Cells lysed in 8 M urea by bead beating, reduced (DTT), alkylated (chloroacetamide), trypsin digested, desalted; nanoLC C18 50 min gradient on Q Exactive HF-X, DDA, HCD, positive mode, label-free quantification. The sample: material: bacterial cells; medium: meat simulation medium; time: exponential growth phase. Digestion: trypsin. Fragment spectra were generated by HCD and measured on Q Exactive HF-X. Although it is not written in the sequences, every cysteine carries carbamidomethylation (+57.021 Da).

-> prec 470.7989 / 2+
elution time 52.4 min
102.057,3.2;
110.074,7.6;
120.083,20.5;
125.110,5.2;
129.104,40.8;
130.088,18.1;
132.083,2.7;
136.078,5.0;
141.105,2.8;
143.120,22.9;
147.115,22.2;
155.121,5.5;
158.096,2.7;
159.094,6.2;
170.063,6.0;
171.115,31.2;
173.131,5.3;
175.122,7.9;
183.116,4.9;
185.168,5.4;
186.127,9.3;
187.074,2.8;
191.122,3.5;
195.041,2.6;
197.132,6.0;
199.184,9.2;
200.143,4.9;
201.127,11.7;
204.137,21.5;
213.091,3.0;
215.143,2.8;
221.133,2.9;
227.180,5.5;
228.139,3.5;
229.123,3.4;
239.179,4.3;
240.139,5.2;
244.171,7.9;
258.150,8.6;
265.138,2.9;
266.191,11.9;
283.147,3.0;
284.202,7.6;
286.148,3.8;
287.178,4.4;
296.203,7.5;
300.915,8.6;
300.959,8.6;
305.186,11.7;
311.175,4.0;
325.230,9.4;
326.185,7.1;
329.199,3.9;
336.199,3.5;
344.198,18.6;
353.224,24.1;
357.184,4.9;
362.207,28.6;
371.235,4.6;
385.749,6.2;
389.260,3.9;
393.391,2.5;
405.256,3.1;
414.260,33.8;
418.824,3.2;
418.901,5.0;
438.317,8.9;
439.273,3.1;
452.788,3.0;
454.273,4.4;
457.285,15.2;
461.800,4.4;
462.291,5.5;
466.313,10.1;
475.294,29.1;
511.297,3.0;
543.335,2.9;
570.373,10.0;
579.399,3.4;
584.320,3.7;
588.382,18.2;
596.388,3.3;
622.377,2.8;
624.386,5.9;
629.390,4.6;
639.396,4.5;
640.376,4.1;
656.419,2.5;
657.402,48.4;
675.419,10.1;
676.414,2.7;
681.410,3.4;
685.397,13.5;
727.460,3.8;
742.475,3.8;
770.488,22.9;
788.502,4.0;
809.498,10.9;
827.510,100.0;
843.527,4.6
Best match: LGLS(-18.01)LLGTGK
Confidence: uncertain
Next best: LGISLLGT(-18.01)GK - outside chance; LGIS(-18.01)LLGTGK - outside chance
Observed mass: 939.583 Da
Labelled peaks under the best match: 129.104 y1-H2O | 130.088 y1-NH3 | 143.120 a2 | 147.115 y1 | 155.121 int. LS(-18.01)-CO | 171.115 b2 | 183.116 int. LS(-18.01) | 186.127 y2-H2O | 199.184 int. LL-CO | 204.137 y2 | 227.180 int. LL | 240.139 int. GLS(-18.01) | 266.191 b3-H2O | 284.202 b3 | 287.178 y3-H2O | 296.203 int. LS(-18.01)L | 305.186 y3 | 325.230 a4 | 344.198 y4-H2O | 353.224 b4 | 362.207 y4 | 385.749 y8++ | 405.256 y9-H2O++ | 414.260 y9++ | 438.317 a5 | 457.285 y5-H2O | 461.800 p-H2O++ | 462.291 p-NH3++ | 466.313 b5 | 475.294 y5 | 570.373 y6-H2O | 579.399 b6 | 588.382 y6 | 639.396 y7-H2O | 640.376 y7-NH3 | 657.402 y7 | 770.488 y8 | 809.498 y9-H2O | 827.510 y9